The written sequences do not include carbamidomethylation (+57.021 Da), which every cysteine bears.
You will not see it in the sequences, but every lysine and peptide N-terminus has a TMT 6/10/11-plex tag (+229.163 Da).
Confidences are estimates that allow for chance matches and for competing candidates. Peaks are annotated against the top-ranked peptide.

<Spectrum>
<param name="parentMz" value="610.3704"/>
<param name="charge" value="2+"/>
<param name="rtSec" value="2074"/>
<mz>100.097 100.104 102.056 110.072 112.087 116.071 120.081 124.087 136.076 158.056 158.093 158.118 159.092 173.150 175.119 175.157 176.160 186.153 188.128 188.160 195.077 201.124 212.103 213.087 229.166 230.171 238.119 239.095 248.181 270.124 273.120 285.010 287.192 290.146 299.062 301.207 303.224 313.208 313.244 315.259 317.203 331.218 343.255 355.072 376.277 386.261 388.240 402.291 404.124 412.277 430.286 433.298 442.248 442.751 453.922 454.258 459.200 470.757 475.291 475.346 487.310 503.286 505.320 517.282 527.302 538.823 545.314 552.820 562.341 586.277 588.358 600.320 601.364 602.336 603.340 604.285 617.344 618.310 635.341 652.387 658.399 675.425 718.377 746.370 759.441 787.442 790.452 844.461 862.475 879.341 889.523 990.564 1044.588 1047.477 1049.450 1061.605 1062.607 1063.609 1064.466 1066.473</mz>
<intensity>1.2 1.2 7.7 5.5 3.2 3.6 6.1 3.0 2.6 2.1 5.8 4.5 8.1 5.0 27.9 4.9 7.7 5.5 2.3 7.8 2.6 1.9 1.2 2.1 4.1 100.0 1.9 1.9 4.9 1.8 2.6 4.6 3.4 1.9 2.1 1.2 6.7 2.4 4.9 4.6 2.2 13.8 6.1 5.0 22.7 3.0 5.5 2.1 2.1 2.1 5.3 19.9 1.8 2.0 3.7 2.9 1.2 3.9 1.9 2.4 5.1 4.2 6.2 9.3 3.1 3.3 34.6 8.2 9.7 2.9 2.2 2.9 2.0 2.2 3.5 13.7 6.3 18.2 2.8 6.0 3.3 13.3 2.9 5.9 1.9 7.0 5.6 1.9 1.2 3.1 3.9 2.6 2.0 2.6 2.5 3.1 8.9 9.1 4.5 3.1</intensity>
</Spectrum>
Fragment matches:
y1 376.277
y2 433.298
y3 562.341
y4 675.425
y5 790.452
y6 889.523
b1 331.218
b2 430.286
b3 545.314
b4 658.399
b5 787.442
b6 844.461
b2-H2O 412.277
b3-H2O 527.302
a1 303.224
a2 402.291
a5 759.441
precursor-H2O 2+ 601.364
immonium E 102.056
cleaved tag 230.171
Best hit: TVDIEGK (99%)
Error: +3.0 ppm
Species: Mus musculus
Stretches of unproven order: none
Probable co-eluting peptide: ICDQWDR/2 at m/z 611.30, with y1 175.119, y2 290.146, b2 503.286, y4 604.285, b3 618.310, b4 746.370, y6 879.341, b6 1047.477

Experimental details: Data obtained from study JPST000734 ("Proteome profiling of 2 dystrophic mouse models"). This one is from Mus musculus. The sample: strain: C57BL/6 background; material: tibialis anterior muscle; health: mixed: healthy and Duchenne muscular dystrophy models; multiplexed genotypes: wild type, mdx, mdx52 (3 mice each); fraction: IEF fraction 43. Digestion: trypsin. Note that the data were acquired on Q Exactive with HCD fragmentation.